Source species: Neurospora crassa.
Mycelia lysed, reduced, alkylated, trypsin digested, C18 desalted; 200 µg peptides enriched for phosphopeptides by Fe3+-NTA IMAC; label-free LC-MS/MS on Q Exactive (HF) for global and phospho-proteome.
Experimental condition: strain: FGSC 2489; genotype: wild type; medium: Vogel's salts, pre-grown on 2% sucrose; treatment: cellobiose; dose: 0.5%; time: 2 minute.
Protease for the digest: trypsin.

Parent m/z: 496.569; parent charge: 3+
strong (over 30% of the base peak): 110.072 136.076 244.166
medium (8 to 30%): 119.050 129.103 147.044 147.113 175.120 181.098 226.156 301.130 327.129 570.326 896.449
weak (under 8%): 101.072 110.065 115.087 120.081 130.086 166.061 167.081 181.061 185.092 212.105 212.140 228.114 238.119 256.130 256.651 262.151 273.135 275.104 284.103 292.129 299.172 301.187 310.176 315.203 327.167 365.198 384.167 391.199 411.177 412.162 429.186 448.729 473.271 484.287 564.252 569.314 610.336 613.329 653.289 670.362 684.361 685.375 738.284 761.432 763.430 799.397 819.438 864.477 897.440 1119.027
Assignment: YQYHPGGDPSAAPK
Probability: 0.98
Close rivals: nothing close
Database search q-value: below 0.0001
Protein: Uncharacterized protein (NCU02016, Q7SFL6)
Protein positions: 83-96
Neutral mass: 1486.685 Da
Peak assignments: 147.11 y1, 244.17 y2, 315.20 y3, 473.27 y5, 570.33 y6, 799.40 y9, 896.45 y10, 448.73 y10++, 292.13 b2, 129.10 y1-H2O, 130.09 y1-NH3, 226.16 y2-H2O, 391.20 y9-H2O++, 275.10 b2-NH3, 167.08 int PS-H2O, 185.09 int PS, 212.11 int PGG, 238.12 int PSA-H2O, 256.13 int PSA, 273.14 int YH-CO, 301.13 int YH, 327.13 int PGGD, 327.17 int PSAA, 429.19 int QYH, 101.07 immonium Q, 110.07 immonium H, 136.08 immonium Y